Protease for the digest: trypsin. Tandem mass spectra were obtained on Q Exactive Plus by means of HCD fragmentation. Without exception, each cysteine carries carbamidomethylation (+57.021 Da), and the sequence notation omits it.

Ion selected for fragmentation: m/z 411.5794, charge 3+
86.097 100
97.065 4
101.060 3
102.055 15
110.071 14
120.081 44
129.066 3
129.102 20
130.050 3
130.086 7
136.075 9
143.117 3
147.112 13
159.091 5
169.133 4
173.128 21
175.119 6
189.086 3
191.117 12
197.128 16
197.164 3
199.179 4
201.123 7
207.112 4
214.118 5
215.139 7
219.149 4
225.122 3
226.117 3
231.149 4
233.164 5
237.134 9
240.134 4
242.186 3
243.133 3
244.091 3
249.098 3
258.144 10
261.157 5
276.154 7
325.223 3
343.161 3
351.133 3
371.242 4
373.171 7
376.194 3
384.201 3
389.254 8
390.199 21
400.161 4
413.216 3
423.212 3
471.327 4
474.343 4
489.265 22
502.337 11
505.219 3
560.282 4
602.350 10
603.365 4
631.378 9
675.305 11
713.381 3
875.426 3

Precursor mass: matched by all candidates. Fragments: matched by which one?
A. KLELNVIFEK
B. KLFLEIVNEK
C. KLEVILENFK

(B)

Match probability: 99%
Labelled peaks:
ion	m/z
immonium L/I	86.10
immonium E	102.06
immonium F	120.08
y1-H2O	129.10
y1-NH3	130.09
y1	147.11
internal-VN	214.12
internal-LE-CO	215.14
internal-LE-H2O	225.12
internal-LF-CO	233.16
b2	242.19
internal-LE	243.13
internal-NE	244.09
y2-H2O	258.14
internal-LF	261.16
y2	276.15
internal-VNE	343.16
b3-H2O	371.24
y3-NH3	373.17
b3	389.25
y3	390.20
a4	474.34
y4	489.27
b4	502.34
y5	602.35
b5	631.38
y6-H2O	713.38